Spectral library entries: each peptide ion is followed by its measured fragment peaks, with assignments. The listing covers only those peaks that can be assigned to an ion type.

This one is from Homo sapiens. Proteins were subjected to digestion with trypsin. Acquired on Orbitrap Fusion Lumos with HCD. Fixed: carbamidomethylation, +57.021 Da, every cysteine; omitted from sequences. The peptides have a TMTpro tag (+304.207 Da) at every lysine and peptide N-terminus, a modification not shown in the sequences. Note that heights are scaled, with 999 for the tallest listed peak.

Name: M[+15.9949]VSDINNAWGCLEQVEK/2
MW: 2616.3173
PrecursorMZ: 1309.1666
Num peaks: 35
305.214 238 intact tag
433.310 130 y1-H2O
451.320 812 y1
452.250 286 b1
487.321 194 b2-CH4SO
551.319 185 b2
574.352 146 b3-CH4SO
580.363 811 y2
679.432 543 y3
689.379 706 b4-CH4SO
753.378 479 b4
790.465 138 y4-NH3
802.464 266 b5-CH4SO
807.490 440 y4
866.462 258 b5
916.507 239 b6-CH4SO
936.533 357 y5
980.504 185 b6
1030.550 424 b7-CH4SO
1049.617 281 y6
1094.548 276 b7
1101.587 589 b8-CH4SO
1165.585 452 b8
1209.646 221 y7
1266.669 999 y8
1277.168 907 precursor-CH4SO 2+
1287.666 267 b9-CH4SO
1300.657 148 precursor-NH3 2+
1351.664 177 b9
1452.749 541 y9
1523.784 271 y10
1637.828 150 y11
1746.844 126 b13-CH4SO
1751.869 197 y12
1864.954 107 y13
Estimated confidence: almost certain, 99%

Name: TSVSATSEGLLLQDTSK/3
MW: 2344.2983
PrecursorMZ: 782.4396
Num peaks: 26
242.149 157 internal-LQ
274.103 312 internal-SEG
375.151 143 internal-TSEG
432.742 139 y5-H2O 2+
451.320 727 y1
493.293 148 b2
538.352 690 y2
592.363 462 b3
639.400 746 y3
661.383 166 b4-H2O
679.394 280 b4
732.422 147 b5-H2O
736.416 160 y4-H2O
750.432 564 b5
754.427 951 y4
833.469 132 b6-H2O
851.479 731 b6
865.459 394 y5-NH3
882.485 799 y5
920.499 158 b7-H2O
995.569 439 y6
1067.553 214 b8
1108.650 169 y7
1124.575 999 b9
1237.658 469 b10
1350.744 262 b11
Estimated confidence: almost certain, 99%

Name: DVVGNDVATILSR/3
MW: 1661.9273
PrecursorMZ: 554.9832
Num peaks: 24
172.072 89 internal-GN
175.119 117 y1
230.077 65 internal-ND
245.124 50 y2-NH3
262.151 93 y2
287.098 204 internal-GND
358.208 66 y3-NH3
375.235 187 y3
386.167 60 internal-VGND
420.242 337 b1
488.319 152 y4
491.315 78 a2
519.310 813 b2
589.367 412 y5
618.379 636 b3
642.393 114 y6-H2O
660.403 999 y6
675.400 225 b4
759.472 184 y7
789.443 59 b5
874.498 94 y8
887.443 39 b6-NH3
904.469 531 b6
1045.562 70 y10
Estimated confidence: almost certain, 99%